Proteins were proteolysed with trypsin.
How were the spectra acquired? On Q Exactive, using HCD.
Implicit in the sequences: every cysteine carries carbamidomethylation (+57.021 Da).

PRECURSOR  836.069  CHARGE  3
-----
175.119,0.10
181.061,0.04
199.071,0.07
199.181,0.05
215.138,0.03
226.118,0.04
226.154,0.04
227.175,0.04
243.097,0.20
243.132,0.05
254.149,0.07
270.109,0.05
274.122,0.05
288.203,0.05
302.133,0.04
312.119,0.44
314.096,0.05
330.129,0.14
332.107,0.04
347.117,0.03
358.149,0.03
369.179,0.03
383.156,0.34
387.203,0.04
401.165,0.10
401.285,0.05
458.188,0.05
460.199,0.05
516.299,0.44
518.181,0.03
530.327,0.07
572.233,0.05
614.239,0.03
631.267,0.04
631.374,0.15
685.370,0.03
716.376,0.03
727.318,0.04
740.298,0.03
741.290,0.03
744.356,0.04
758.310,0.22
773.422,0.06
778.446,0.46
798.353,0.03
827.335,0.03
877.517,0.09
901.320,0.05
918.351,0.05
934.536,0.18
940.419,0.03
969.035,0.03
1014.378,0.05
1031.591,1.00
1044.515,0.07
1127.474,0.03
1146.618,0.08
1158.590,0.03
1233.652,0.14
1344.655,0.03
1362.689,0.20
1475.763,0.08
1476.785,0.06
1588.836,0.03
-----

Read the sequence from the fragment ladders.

The precursor is at m/z 836.069, its charge is 3+, and its neutral mass is 2505.185 Da.

Series: y; read from: C-terminus; start: water plus a proton (19.018):
y1 175.119: +156.101 = R
y2 288.203: +113.084 = L/I
y3 401.285: +113.082 = L/I
y4 530.327: +129.042 = E
y5 631.374: +101.047 = T
y6 778.446: +147.072 = F
y7 877.517: +99.071 = V
y8 934.536: +57.019 = G
y9 1031.591: +97.055 = P
y10 1146.618: +115.027 = D
y11 1233.652: +87.034 = S
y12 1362.689: +129.037 = E
y13 1475.763: +113.074 = L/I
y14 1588.836: +113.073 = L/I
From the last y ion to the intact peptide (MH+): 917.36 = a gap, not read here

b series read N-terminus first; origin at a proton (1.007):
b2 243.097: +242.090 = tentatively N + Q, order unknown
b3 330.129: +87.032 = S
b4 401.165: +71.036 = A
b5 458.188: +57.023 = G
b6 572.233: +114.045 = N
b7 758.310: +186.077 = W
b8 918.351: +160.041 = C(+57.02)

Sequence with mass gaps: <gap 242.090>SAGNWCLLESDPGVFTELLR. Leu and Ile weigh the same, so both are written L.

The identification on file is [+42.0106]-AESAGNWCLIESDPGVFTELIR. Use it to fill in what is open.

[+42.0106]-AE weighs 242.090, for the gap of 242.090.
The whole peptide comes to 2505.185 Da, against 2505.185 measured.

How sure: confident
Explained peaks:
- 1031.591: y9
- 778.446: y6
- 312.119: b3-H2O
- 516.299: y9 2+
- 383.156: b4-H2O
- 758.310: b7
- 243.097: b2
- 1362.689: y12
- 934.536: y8
- 631.374: y5
- 330.129: b3
- 1233.652: y11
- 401.165: b4
- 175.119: y1
- 877.517: y7
- 1146.618: y10
- 1475.763: y13
- 254.149: int. PGV
- 530.327: y4
- 1044.515: y18-H2O 2+
- 401.285: y3
- 458.188: b5
- 243.132: int. IE
- 314.096: int. ESD-H2O
- 572.233: b6
- 460.199: int. WCL
- 274.122: int. CL
- 270.109: int. DPG
- 288.203: y2
- 901.320: b8-NH3
- 918.351: b8
- 199.181: int. LI-CO
- 332.107: int. ESD
- 387.203: int. CLI
- 302.133: a3
- 227.175: int. LI
- 347.117: int. WC
- 740.298: b7-H2O
- 1588.836: y14
- 1127.474: b10-NH3
- 369.179: int. DPGV
- 518.181: int. GNWC
- 215.138: int. IE-CO
- 358.149: int. GNW
- 741.290: b7-NH3